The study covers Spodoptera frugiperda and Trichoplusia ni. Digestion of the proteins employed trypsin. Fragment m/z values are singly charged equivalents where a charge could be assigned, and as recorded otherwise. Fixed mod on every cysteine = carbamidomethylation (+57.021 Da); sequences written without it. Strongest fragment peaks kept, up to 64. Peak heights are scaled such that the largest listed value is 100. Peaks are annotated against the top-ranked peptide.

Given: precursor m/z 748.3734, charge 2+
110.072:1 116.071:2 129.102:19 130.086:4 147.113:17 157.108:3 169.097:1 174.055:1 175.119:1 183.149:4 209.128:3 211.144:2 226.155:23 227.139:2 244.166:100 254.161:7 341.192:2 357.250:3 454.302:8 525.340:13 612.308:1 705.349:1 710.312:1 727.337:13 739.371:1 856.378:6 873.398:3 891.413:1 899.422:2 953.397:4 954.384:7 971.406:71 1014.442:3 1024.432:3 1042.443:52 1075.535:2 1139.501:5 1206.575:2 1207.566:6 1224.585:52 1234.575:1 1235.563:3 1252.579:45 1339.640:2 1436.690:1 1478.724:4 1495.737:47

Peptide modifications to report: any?
No, none.

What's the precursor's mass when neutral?
The value is 1494.732 Da, the product of (m/z − 1.00728) and 2.

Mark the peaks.
* 129.102 = y1-H2O+
* 130.086 = y1-NH3+
* 147.113 = y1+
* 169.097 = AP internal
* 183.149 = PL-CO internal
* 211.144 = PL internal
* 226.155 = y2-H2O+
* 227.139 = y2-NH3+
* 244.166 = y2+
* 254.161 = b2+
* 341.192 = b3+
* 357.250 = y3+
* 454.302 = y4+
* 525.340 = y5+
* 612.308 = b6+
* 710.312 = b7-NH3+
* 727.337 = b7+
* 739.371 = precursor-H2O++
* 856.378 = b8+
* 953.397 = b9-H2O+
* 954.384 = b9-NH3+
* 971.406 = b9+
* 1014.442 = a10+
* 1024.432 = b10-H2O+
* 1042.443 = b10+
* 1139.501 = b11+
* 1224.585 = y12-H2O+
* 1234.575 = b12-H2O+
* 1235.563 = b12-NH3+
* 1252.579 = b12+
* 1339.640 = y13+
* 1495.737 = precursor+

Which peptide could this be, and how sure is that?
RPSPSSDEDAPLPK, almost certain

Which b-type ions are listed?
b2, b3, b6, b7, b8, b9, b10, b11 and b12.

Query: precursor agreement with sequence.
The theoretical value, m/z 748.3730, yields a relative error of +0.5 ppm.

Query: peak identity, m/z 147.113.
What appears at m/z 147.113 is y1+, namely the last residue (K), charge 1+.